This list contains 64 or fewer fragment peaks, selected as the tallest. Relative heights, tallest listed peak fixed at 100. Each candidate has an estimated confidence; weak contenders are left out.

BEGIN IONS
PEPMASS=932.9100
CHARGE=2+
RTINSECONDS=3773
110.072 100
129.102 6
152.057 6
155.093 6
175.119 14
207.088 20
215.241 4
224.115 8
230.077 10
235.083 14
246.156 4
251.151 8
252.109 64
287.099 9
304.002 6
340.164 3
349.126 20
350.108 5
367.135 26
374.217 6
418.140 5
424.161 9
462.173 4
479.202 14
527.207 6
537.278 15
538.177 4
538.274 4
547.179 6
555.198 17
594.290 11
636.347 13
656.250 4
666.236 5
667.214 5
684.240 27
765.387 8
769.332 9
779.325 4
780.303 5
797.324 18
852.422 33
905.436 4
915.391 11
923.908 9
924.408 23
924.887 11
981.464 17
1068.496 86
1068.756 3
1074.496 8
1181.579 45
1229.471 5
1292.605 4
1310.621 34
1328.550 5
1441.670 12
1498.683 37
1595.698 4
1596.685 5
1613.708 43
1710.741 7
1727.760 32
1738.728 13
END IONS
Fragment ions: {"H immonium": 110.07, "y1": 175.12, "a2": 224.12, "ND internal": 230.08, "b2-17": 235.08, "y2": 246.16, "b2": 252.11, "NDG internal": 287.10, "b3-18": 349.13, "b3-17": 350.11, "b3": 367.14, "y3": 374.22, "NDGM internal": 418.14, "b4": 424.16, "a5": 527.21, "y4": 537.28, "b5-17": 538.18, "b5": 555.20, "y5": 636.35, "a6": 656.25, "b6-18": 666.24, "b6-17": 667.21, "b6": 684.24, "y6": 765.39, "a7": 769.33, "b7-17": 780.30, "b7": 797.32, "y7": 852.42, "p-18^2": 923.91, "y8": 981.46, "y9": 1068.50, "y10": 1181.58, "b11": 1229.47, "y11-18": 1292.61, "y11": 1310.62, "b12": 1328.55, "y12": 1441.67, "y13": 1498.68, "y14-18": 1595.70, "y14-17": 1596.69, "y14": 1613.71, "y15-17": 1710.74, "y15": 1727.76}
Plausible peptides:
* HNDGMEISESEVYQAR 99%
PTMs: none
Elemental formula: C76H117N23O30S
Monoisotopic mass: 1863.8057 Da
Share of listed intensity explained: 82%
Backbone bonds with an ion: 15 of 15
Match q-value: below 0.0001
Protein's organism: Helicobacter cinaedi
Observed mass: 1863.805 Da
Stretches of unproven order: none

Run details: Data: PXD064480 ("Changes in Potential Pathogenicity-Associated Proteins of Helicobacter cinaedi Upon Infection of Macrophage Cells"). Material from Helicobacter cinaedi CCUG 18818 = ATCC BAA-847 was analysed. Experimental condition: strain: ATCC BAA-847. The digest was prepared with trypsin. The spectra were recorded on Q Exactive HF.